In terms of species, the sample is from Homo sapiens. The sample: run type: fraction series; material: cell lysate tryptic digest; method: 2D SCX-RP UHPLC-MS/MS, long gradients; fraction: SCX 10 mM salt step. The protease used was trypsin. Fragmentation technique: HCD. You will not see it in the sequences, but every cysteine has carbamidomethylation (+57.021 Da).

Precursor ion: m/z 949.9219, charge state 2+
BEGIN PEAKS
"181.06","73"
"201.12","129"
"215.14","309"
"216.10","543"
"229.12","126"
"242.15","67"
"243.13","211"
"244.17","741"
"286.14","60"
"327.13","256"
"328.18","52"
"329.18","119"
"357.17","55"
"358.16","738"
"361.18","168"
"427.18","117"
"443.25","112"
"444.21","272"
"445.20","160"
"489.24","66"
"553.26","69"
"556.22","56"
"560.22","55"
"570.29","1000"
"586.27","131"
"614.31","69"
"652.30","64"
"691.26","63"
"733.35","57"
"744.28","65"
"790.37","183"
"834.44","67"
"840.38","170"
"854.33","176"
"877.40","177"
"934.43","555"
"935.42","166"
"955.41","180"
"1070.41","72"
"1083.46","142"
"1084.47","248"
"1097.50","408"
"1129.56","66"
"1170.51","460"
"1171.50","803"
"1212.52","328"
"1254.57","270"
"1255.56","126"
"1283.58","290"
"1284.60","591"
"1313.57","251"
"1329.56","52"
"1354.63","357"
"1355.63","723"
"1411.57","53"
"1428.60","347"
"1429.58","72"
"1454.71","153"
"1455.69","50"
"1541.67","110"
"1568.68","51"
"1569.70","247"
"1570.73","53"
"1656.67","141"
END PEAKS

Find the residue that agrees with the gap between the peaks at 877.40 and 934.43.
A difference of 57.03 is observed; it matches glycine (G), residue mass 57.02.

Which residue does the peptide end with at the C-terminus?
Lysine (K)

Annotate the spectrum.
  244.17 y2 +PK
  570.29 y5 +PND
  733.35 y6 +Y
  790.37 y7 +G
  877.40 y8 +S
  934.43 y9 +G
  1097.50 y10 +Y
  1212.52 y11 +D
  1313.57 y12 +T
  1428.60 y13 +D
  1541.67 y14 +L
  243.13 b2 +LQ(deam)
  358.16 b3 +D
  586.27 b5 +LD
  1329.56 b12
  553.26 y5-NH3
  1411.57 y13-NH3
  215.14 a2
  201.12 internal DL-CO
  229.12 internal DL
  327.13 internal PND

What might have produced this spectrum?
LQ(deam)DLDTDYGSGYPNDPK - very high, 99%

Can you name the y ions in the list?
y2, y5, y6, y7, y8, y9, y10, y11, y12, y13 and y14.

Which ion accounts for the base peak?
The annotation at m/z 570.29 is y5, which stands for the last 5 residues (PNDPK), charge 1+.

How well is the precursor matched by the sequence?
Theory gives m/z 949.9182; the error is then +3.9 ppm.